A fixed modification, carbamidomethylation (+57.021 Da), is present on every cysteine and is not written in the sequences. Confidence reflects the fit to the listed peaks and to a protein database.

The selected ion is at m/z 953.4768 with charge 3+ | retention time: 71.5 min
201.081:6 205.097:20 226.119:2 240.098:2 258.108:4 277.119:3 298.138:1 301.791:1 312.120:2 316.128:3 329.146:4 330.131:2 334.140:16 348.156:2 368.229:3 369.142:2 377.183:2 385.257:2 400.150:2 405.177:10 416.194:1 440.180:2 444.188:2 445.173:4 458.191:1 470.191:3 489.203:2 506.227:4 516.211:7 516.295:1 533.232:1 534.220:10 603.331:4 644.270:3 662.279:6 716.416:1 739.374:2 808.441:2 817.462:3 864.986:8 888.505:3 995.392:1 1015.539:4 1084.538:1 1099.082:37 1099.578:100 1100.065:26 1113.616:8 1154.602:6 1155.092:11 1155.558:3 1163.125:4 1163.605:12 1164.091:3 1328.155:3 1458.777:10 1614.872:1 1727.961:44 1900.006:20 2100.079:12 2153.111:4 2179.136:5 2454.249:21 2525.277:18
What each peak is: 385.257 is y3 +PLR | 516.295 is y4 +M | 603.331 is y5 +S | 716.416 is y6 +I | 817.462 is y7 +T | 888.505 is y8 +A | 1113.616 is y10 +PQ | 1458.777 is y13 +PFT | 1614.872 is y14 +R | 1727.961 is y15 +I | 1900.006 is y17 +GD | 2100.079 is y19 +AE | 1099.082 is y20²⁺ +P | 1163.125 is y21²⁺ +Q | 2454.249 is y22 +E | 2525.277 is y23 +A | 205.097 is b2 +GF | 334.140 is b3 +E | 405.177 is b4 +A | 534.220 is b5 +E | 662.279 is b6 +Q | 368.229 is y3-NH3 | 2179.136 is y20-H2O | 1154.602 is y21-NH3²⁺ | 316.128 is b3-H2O | 516.211 is b5-H2O | 644.270 is b6-H2O | 377.183 is a4 | 506.227 is a5 | 226.119 is QP internal | 240.098 is EQ-H2O internal | 258.108 is EQ internal | 277.119 is FE internal | 298.138 is PAE internal | 312.120 is EAE-H2O internal | 329.146 is AEQ internal | 330.131 is EAE internal | 348.156 is FEA internal | 458.191 is EAEQ internal | 470.191 is PAEGD internal
Ranking:
* GFEAEQPAEGDIRPFTPQATISMPLR: very strong
PTMs: none
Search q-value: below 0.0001
From protein: Nucleoporin Nup159/Nup146 N-terminal domain-containing protein (SMACR_04904, A0A8S8ZPS7)
Position in protein: 85-110
Protein's organism: Sordaria macrospora
Order not shown by the fragments: G1-F2, A8-E9, G10-D11, P14-T16, P17-Q18, P24-R26

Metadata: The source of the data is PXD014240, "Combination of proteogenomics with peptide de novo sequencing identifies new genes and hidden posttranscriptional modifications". The sample comes from Sordaria macrospora. Sample conditions: strain: R19027 (wild type); genotype: wild type; genome: PRJNA391581; material: mycelium; time: 7 days; medium: BMM liquid medium; method: trypsin digestion, pH 8. Digestion enzyme: trypsin.